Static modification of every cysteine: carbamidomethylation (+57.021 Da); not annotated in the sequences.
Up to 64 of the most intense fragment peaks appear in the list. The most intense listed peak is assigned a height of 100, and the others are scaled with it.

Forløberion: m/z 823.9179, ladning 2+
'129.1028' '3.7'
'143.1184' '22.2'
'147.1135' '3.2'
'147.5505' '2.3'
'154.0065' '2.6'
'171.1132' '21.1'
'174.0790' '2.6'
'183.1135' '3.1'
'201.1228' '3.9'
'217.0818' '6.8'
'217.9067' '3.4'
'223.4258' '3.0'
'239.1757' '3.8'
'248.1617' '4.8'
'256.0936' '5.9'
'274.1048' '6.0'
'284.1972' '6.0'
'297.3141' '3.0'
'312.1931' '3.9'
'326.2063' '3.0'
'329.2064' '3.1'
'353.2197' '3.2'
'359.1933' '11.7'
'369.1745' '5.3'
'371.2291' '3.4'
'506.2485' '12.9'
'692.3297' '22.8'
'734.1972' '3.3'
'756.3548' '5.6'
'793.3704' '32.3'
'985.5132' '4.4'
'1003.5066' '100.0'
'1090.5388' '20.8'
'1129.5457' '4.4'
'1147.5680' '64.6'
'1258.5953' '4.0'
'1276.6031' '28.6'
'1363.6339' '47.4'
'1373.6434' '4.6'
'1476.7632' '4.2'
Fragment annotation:
* 147.1135 = y1 +K
* 248.1617 = y2 +T
* 506.2485 = y4 +EE
* 692.3297 = y5 +W
* 793.3704 = y6 +T
* 1003.5066 = y8 +PL
* 1090.5388 = y9 +S
* 1147.5680 = y10 +G
* 1276.6031 = y11 +E
* 1363.6339 = y12 +S
* 171.1132 = b2 +GL
* 284.1972 = b3 +L
* 371.2291 = b4 +S
* 129.1028 = y1-H2O
* 359.1933 = y3-H2O
* 985.5132 = y8-H2O
* 1129.5457 = y10-H2O
* 1258.5953 = y11-H2O
* 353.2197 = b4-H2O
* 143.1184 = a2
* 183.1135 = internal LS-H2O
* 201.1228 = internal LS
* 217.0818 = internal SE
* 256.0936 = internal SEG-H2O
* 274.1048 = internal SEG
* 312.1931 = internal PLT
* 756.3548 = internal PLTWEE
Assignment: GLLSEGSPLTWEETK
Estimated probability: 99%
Lower-ranked matches: none
Mods: none | Matched intensity: 91% | Bonds covered: 11 of 14 | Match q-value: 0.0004 | Protein's organism: Trichoplusia ni | Neutral mass: 1645.821 Da | Cleavage: one end was not made by the enzyme | Order taken from the database: G1-L2, P8-L9

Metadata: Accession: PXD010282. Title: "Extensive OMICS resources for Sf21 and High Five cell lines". Organisms in this study: Spodoptera frugiperda and Trichoplusia ni. Sample details: strain: High Five; material: cells; extract: tryptic peptides, high pH reversed-phase prefractionated; method: MaxQuant Andromeda peak list, HCD FTMS. Enzyme used for proteolysis: trypsin. Processing: isotope clusters collapsed and converted to charge 1; other peaks left as measured.